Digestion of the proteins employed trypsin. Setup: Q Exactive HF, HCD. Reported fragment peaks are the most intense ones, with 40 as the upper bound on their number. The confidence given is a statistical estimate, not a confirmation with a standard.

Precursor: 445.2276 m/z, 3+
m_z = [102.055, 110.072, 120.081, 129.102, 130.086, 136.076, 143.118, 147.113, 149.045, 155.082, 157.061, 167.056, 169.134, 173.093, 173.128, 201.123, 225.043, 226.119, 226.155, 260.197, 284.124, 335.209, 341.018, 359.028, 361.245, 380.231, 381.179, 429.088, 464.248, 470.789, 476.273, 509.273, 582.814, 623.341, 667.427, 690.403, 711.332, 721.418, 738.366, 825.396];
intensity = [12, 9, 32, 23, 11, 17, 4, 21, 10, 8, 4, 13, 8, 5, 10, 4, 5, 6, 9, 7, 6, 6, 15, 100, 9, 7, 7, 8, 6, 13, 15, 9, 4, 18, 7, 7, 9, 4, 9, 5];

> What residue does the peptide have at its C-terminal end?
Lysine (K).

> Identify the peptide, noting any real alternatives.
- KPPGESDFDTIK [99%]

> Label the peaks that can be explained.
y1 at 147.11; y2 at 260.20; y3 at 361.25; y4 at 476.27; y5 at 623.34; y6 at 738.37; y7 at 825.40; b2 at 226.16; b4 at 380.23; b5 at 509.27; b7 at 711.33; y1-H2O at 129.10; y1-NH3 at 130.09; int(PGE) at 284.12; int(PPGE) at 381.18; imm E at 102.06; imm F at 120.08